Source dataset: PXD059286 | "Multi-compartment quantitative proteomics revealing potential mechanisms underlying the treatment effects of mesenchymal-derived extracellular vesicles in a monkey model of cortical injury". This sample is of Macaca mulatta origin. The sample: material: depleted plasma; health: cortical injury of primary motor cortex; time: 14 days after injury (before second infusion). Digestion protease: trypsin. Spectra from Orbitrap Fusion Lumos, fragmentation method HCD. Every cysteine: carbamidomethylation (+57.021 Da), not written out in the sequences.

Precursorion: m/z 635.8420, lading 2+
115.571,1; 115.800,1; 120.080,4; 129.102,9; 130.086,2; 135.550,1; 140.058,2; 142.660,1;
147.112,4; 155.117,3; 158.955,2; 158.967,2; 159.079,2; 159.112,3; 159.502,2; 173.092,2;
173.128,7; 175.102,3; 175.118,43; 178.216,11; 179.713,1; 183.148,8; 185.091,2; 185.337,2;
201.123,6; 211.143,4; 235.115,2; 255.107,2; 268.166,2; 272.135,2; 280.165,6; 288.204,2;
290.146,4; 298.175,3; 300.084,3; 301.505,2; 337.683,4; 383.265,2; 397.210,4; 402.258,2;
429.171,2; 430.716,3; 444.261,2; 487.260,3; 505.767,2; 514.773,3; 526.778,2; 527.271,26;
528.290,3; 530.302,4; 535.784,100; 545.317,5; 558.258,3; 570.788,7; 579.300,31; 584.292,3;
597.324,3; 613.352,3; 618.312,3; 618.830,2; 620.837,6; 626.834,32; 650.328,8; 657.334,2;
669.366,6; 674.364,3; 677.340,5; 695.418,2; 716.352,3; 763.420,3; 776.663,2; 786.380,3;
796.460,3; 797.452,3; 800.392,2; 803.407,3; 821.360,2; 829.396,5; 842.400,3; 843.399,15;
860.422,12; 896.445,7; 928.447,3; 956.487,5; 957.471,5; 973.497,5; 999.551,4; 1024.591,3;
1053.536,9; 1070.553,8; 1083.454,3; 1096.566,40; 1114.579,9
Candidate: LSPLGEEVRDR
Reliability: 0.99
Formula: C53H91N17O19
Precursor mass error: +1.4 ppm
Bond coverage: 9 of 10
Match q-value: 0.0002
Source protein: Apolipoprotein A-I (APOA1, F7FQM7)
Organism: Macaca mulatta
What each peak is: 535.784 -> y9++; 175.118 -> y1; 1096.566 -> b10; 626.834 -> p-H2O++; 579.300 -> y10++; 527.271 -> y9-NH3++; 843.399 -> y7-NH3; 860.422 -> y7; 1053.536 -> y9-NH3; 183.148 -> internal PL-CO; 1070.553 -> y9; 570.788 -> y10-NH3++; 173.128 -> a2; 280.165 -> b3-H2O; 201.123 -> b2; 956.487 -> y8-NH3; 545.317 -> y4; 973.497 -> y8; 211.143 -> internal PL; 290.146 -> y2; 397.210 -> internal PLGE; 337.683 -> y5++; 298.175 -> b3; 674.364 -> y5; 803.407 -> y6; 430.716 -> y7++; 528.290 -> y4-NH3; 842.400 -> y7-H2O; 487.260 -> y8++; 597.324 -> b6; 786.380 -> y6-NH3; 526.778 -> y9-H2O++; 657.334 -> y5-NH3; 272.135 -> y2-H2O; 268.166 -> internal PLG; 185.091 -> internal SP